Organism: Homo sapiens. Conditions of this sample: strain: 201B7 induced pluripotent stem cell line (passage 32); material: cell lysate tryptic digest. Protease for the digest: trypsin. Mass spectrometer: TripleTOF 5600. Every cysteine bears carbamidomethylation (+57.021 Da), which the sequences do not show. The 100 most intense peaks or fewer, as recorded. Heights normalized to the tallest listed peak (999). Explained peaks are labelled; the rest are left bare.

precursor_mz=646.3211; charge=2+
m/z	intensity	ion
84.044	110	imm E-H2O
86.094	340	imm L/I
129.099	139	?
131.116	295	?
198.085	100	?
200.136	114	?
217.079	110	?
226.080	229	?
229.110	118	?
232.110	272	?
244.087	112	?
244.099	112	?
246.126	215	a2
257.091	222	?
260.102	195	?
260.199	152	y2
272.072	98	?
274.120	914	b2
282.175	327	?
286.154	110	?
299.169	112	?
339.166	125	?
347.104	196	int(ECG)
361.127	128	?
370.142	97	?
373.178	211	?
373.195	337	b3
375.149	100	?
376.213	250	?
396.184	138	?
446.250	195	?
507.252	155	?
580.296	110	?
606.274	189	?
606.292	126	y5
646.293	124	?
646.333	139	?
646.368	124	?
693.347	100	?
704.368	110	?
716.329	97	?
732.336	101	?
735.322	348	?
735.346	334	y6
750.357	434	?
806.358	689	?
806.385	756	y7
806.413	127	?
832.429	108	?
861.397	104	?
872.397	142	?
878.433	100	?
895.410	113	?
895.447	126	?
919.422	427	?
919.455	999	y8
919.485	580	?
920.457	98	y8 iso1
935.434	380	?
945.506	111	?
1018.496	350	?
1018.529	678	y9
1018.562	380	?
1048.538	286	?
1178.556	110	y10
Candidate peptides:
  LCVIAECGELK (0.99)
Backbone bonds with an ion: 7 of 10 | Protein's organism: Homo sapiens | Measured neutral mass: 1290.628 Da | Order not fixed by the main ion series: C7-E9, L10-K11